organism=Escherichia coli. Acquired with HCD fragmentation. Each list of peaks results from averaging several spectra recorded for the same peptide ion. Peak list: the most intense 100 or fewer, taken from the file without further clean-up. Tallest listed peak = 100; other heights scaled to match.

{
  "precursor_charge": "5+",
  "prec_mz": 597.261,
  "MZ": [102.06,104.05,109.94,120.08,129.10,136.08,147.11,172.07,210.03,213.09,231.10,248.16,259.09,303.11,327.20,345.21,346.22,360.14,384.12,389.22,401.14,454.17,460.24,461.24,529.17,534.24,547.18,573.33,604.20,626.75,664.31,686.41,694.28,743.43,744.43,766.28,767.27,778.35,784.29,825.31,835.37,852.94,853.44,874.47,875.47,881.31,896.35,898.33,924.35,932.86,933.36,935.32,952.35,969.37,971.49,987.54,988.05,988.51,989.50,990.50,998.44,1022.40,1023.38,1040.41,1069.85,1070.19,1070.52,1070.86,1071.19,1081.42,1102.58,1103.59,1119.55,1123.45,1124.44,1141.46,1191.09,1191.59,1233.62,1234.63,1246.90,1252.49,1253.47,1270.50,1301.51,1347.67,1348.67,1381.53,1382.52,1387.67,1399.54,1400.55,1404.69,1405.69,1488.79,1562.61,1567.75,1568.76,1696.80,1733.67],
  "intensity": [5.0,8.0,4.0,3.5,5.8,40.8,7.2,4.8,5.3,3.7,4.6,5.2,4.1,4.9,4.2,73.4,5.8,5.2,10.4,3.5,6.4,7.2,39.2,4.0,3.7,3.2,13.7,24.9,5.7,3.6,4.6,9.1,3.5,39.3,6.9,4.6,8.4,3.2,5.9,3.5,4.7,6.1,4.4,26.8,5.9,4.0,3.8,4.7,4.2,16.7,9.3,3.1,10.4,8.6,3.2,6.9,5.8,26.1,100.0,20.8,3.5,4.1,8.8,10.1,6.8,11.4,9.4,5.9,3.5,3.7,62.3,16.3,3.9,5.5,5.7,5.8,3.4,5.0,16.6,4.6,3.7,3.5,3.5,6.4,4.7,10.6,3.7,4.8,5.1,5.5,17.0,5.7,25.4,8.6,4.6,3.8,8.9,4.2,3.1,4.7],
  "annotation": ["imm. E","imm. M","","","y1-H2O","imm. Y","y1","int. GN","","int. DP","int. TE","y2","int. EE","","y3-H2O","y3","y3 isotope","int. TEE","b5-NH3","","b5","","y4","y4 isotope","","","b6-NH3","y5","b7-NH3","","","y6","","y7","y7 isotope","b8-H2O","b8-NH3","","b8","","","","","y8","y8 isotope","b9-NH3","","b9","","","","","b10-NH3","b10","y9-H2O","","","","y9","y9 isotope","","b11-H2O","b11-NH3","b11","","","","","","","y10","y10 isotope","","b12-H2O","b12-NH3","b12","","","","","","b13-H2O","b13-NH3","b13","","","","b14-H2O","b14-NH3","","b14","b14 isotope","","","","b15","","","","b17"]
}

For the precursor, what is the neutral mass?
Computed: 2981.269 Da. Method: (m/z − 1.00728) × 5.

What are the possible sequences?
GGDGNYGYNAATEEYGNM(ox)IDMGILDPTK
How sure: 0.99
Lower-ranked matches: none found

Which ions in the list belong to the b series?
b5, b8, b9, b10, b11, b12, b13, b14, b15 and b17.

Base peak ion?
m/z 989.50 is due to y9, that is, the last 9 residues (DMGILDPTK), charge 1+.

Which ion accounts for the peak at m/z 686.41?
The peak at m/z 686.41 is y6: the last 6 residues (ILDPTK), charge 1+.